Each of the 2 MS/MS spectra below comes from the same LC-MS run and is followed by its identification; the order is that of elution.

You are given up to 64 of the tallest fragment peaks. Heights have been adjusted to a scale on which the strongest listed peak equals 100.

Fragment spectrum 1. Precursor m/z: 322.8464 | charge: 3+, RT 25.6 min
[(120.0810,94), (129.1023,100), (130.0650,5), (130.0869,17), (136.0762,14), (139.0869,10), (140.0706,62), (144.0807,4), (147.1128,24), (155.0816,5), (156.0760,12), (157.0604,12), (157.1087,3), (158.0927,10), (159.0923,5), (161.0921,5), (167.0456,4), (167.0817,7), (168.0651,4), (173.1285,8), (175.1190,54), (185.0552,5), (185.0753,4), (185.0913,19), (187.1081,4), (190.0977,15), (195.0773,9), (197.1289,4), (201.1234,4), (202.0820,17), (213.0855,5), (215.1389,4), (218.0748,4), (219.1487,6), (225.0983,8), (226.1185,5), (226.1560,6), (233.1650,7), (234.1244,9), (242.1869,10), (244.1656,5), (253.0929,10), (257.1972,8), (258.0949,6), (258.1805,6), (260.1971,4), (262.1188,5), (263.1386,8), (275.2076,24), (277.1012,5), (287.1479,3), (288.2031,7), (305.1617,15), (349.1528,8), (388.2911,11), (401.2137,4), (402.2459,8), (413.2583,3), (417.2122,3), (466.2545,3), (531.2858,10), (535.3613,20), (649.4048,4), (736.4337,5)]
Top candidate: ETSNFIKK
P(correct): 0.99
Other candidates: none in contention
Order not fixed by the main ion series: E1-T2
Annotated peaks:
immonium F 120.0810
y1-H2O 129.1023
y1-NH3 130.0869
y1 147.1128
b2-H2O 213.0855
y2-H2O 257.1972
y2-NH3 258.1805
y2 275.2076
internal SNF 349.1528
y3 388.2911
y4 535.3613
y5 649.4048
y6 736.4337

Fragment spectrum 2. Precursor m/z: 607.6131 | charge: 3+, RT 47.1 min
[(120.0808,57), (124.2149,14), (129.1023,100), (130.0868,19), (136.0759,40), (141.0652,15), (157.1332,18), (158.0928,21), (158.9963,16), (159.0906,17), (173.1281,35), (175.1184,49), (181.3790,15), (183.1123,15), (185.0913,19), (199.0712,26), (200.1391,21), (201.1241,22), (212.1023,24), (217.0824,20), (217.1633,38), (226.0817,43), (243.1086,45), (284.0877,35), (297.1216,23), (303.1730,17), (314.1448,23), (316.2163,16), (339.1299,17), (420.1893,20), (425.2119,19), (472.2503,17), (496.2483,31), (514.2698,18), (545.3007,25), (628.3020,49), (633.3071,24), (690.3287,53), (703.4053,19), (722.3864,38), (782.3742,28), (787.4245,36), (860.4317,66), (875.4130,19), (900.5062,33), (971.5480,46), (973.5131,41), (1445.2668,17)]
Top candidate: EGDMDTAQLGLGHAYSR
P(correct): 0.90
Other candidates: none in contention
Order not fixed by the main ion series: E1-Q8, G10-L11, Y15-S16
Annotated peaks:
immonium Y 136.0759
y1-NH3 158.0928
y1 175.1184
b3-H2O 284.0877
y3 425.2119
y4 496.2483
y5 633.3071
y6 690.3287
y8 860.4317
y9 973.5131

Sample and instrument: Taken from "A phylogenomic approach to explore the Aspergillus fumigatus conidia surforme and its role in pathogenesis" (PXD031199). Sample details: material: conidial surface peptides (trypsin shaving); medium: potato dextrose agar. The digesting enzyme was trypsin. Instrument | Q Exactive HF.